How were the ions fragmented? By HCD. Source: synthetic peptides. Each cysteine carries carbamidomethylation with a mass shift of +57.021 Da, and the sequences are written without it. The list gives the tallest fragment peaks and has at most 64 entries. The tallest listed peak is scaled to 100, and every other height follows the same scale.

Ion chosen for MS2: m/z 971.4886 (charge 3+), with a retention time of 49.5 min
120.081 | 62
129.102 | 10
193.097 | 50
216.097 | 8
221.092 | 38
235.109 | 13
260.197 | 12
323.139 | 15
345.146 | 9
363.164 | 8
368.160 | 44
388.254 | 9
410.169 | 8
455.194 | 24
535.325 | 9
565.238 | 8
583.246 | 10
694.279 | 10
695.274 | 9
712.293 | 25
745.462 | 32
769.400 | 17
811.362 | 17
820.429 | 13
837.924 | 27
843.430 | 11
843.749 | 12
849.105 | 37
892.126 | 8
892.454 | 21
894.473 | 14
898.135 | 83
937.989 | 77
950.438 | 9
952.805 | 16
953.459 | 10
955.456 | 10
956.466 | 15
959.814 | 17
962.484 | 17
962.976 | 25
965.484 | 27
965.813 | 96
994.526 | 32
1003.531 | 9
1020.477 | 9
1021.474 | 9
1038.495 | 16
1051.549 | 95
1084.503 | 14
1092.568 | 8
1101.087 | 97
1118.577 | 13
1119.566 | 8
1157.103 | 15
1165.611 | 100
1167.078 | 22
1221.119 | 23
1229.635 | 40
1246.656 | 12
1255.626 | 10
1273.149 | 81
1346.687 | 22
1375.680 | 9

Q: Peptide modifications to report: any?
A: No, there is none to report.

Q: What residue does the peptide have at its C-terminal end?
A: Lysine, written K.

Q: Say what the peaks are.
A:
260.197,y2
388.254,y3
535.325,y4
745.462,y6
1118.577,y9
1246.656,y10
769.400,y12²⁺
837.924,y13²⁺
894.473,y14²⁺
937.989,y15²⁺
994.526,y16²⁺
1051.549,y17²⁺
1101.087,y18²⁺
1165.611,y19²⁺
1229.635,y20²⁺
1273.149,y21²⁺
849.105,y21³⁺
1346.687,y22²⁺
221.092,b2
368.160,b3
455.194,b4
583.246,b5
712.293,b6
811.362,b7
1038.495,b9
1375.680,b12
955.456,b16²⁺
1084.503,b18²⁺
129.102,y1-H2O
1092.568,y18-NH3²⁺
1157.103,y19-NH3²⁺
1221.119,y20-NH3²⁺
565.238,b5-H2O
694.279,b6-H2O
695.274,b6-NH3
1020.477,b9-H2O
1021.474,b9-NH3
193.097,a2
965.484,prec-H2O³⁺
965.813,prec-NH3³⁺
216.097,int SQ
235.109,int FS
363.164,int FSQ
120.081,imm. F

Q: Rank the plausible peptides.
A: GYFSQEVNISLHYQKDEEPLFQLK - 99%